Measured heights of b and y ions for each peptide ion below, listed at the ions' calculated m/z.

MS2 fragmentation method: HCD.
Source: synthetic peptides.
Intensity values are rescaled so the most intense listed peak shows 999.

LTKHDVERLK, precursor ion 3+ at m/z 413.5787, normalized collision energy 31
- m/z 448.751, intensità 999 y7 2+
- m/z 759.436, intensità 609 y6
- m/z 896.495, intensità 470 y7
- m/z 563.322, intensità 370 y9 2+
- m/z 644.409, intensità 310 y5
- m/z 545.341, intensità 220 y4
- m/z 512.799, intensità 140 y8 2+
- m/z 416.298, intensità 90 y3
- m/z 490.270, intensità 60 b8 2+
- m/z 147.113, intensità 40 y1
- m/z 215.139, intensità 40 b2
- m/z 595.320, intensità 40 b5

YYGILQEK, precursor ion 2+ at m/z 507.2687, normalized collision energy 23
- m/z 687.404, intensità 999 y6
- m/z 327.134, intensità 220 b2
- m/z 850.467, intensità 180 y7
- m/z 517.298, intensità 150 y4
- m/z 384.155, intensità 70 b3
- m/z 630.382, intensità 40 y5
- m/z 404.214, intensità 30 y3
- m/z 425.737, intensità 30 y7 2+
- m/z 497.239, intensità 30 b4
- m/z 276.155, intensità 20 y2

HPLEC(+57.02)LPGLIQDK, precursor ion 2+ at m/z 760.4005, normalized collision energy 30
- m/z 235.119, intensità 999 b2
- m/z 770.441, intensità 838 y7
- m/z 691.871, intensità 741 y12 2+
- m/z 1285.682, intensità 451 y11
- m/z 262.140, intensità 354 y2
- m/z 390.198, intensità 290 y3
- m/z 750.360, intensità 258 b6
- m/z 1017.519, intensità 258 b9
- m/z 1172.598, intensità 258 y10
- m/z 147.113, intensità 226 y1
- m/z 503.282, intensità 193 y4
- m/z 1130.603, intensità 193 b10
- m/z 1382.735, intensità 193 y12
- m/z 1043.555, intensità 161 y9
- m/z 883.525, intensità 97 y8
- m/z 904.435, intensità 97 b8
- m/z 348.203, intensità 64 b3
- m/z 477.246, intensità 64 b4
- m/z 616.366, intensità 64 y5
- m/z 673.388, intensità 64 y6
- m/z 1258.661, intensità 64 b11
- m/z 1373.688, intensità 64 b12

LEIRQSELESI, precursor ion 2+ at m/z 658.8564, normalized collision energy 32
- m/z 856.452, intensità 999 b7
- m/z 219.134, intensità 569 y2
- m/z 1098.579, intensità 519 b9
- m/z 969.536, intensità 420 b8
- m/z 132.102, intensità 270 y1
- m/z 243.134, intensità 230 b2
- m/z 727.410, intensità 140 b6
- m/z 512.319, intensità 80 b4
- m/z 1185.611, intensità 80 b10
- m/z 428.730, intensità 70 b7 2+
- m/z 1074.579, intensità 60 y9
- m/z 485.272, intensità 40 b8 2+
- m/z 640.378, intensità 40 b5
- m/z 961.495, intensità 40 y8
- m/z 348.177, intensità 20 y3
- m/z 364.208, intensità 20 b6 2+
- m/z 549.793, intensità 20 b9 2+
- m/z 1203.622, intensità 20 y10
- m/z 356.218, intensità 10 b3

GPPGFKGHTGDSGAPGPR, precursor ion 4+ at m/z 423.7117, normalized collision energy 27
- m/z 426.246, intensità 999 y4
- m/z 213.627, intensità 989 y4 2+
- m/z 598.278, intensità 450 b13 2+
- m/z 329.193, intensità 400 y3
- m/z 155.081, intensità 250 b2
- m/z 633.797, intensità 140 b14 2+
- m/z 272.172, intensità 110 y2
- m/z 513.255, intensità 70 y16 3+
- m/z 569.767, intensità 70 b12 2+
- m/z 526.251, intensità 60 b11 2+
- m/z 175.119, intensità 40 y1
- m/z 456.224, intensità 30 b5
- m/z 778.399, intensità 30 b8
- m/z 252.134, intensità 20 b3
- m/z 309.156, intensità 20 b4
- m/z 440.227, intensità 20 b9 2+
- m/z 554.305, intensità 10 y6
- m/z 641.341, intensità 10 b7
- m/z 720.853, intensità 10 y15 2+

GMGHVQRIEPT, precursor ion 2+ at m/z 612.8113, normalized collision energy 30
- m/z 217.118, intensità 999 y2
- m/z 504.756, intensità 759 b9 2+
- m/z 1008.504, intensità 619 b9
- m/z 842.473, intensità 360 y7
- m/z 743.405, intensità 310 y6
- m/z 490.270, intensità 250 y8 2+
- m/z 518.780, intensità 220 y9 2+
- m/z 383.150, intensità 210 b4
- m/z 482.218, intensità 180 b5
- m/z 553.282, intensità 150 b10 2+
- m/z 383.693, intensità 130 b7 2+
- m/z 615.346, intensità 100 y5
- m/z 440.235, intensità 90 b8 2+
- m/z 879.462, intensità 90 b8
- m/z 1036.553, intensità 90 y9
- m/z 766.378, intensità 70 b7
- m/z 120.066, intensità 60 y1
- m/z 459.245, intensità 40 y4
- m/z 610.277, intensità 40 b6
- m/z 189.069, intensità 30 b2
- m/z 346.161, intensità 30 y3
- m/z 979.532, intensità 30 y8
- m/z 246.091, intensità 10 b3

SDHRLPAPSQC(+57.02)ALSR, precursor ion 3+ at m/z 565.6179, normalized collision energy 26
- m/z 459.727, intensità 999 y8 2+
- m/z 777.400, intensità 669 b7
- m/z 389.204, intensità 659 b7 2+
- m/z 918.446, intensità 480 y8
- m/z 606.303, intensità 410 y5
- m/z 821.393, intensità 380 y7
- m/z 734.361, intensità 330 y6
- m/z 609.310, intensità 220 b5
- m/z 545.275, intensità 190 b10 2+
- m/z 446.272, intensità 160 y4
- m/z 481.246, intensità 160 b9 2+
- m/z 678.364, intensità 150 y12 2+
- m/z 305.159, intensità 140 b5 2+
- m/z 437.730, intensità 140 b8 2+
- m/z 746.894, intensità 130 y13 2+
- m/z 353.685, intensità 110 b6 2+
- m/z 543.772, intensità 110 y10 2+
- m/z 262.151, intensità 100 y2
- m/z 496.226, intensità 90 b4
- m/z 175.119, intensità 80 y1
- m/z 600.314, intensità 50 y11 2+
- m/z 625.291, intensità 40 b11 2+
- m/z 660.809, intensità 40 b12 2+
- m/z 717.351, intensità 40 b13 2+
- m/z 989.483, intensità 40 y9
- m/z 303.655, intensità 30 y5 2+
- m/z 375.235, intensità 30 y3